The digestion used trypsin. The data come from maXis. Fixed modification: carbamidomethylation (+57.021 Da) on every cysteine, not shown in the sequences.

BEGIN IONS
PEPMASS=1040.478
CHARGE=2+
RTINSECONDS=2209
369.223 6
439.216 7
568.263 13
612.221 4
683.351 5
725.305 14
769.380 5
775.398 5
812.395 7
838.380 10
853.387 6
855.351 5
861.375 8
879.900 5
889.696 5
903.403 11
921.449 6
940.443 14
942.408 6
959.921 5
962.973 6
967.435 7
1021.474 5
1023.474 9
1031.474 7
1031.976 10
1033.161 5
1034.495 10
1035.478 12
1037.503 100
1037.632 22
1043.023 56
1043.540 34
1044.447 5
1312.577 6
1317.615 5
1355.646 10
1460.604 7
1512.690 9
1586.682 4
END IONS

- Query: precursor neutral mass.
  2078.941 Da, from (m/z − 1.00728) × 2.

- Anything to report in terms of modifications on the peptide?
  None to report.

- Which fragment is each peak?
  [(439.216, "y_3 +YEK"), (568.263, "y_4 +E"), (1355.646, "y_11"), (940.443, "y_15^2"), (612.221, "b_5"), (725.305, "b_6 +I"), (838.380, "b_7 +L"), (1312.577, "b_11"), (1512.690, "b_13 +SL"), (967.435, "b_16^2 +EYE"), (1031.474, "precursor-H2O^2"), (1031.976, "precursor-NH3^2")]

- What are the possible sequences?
  AENCHILTCNVSLEYEK, 99%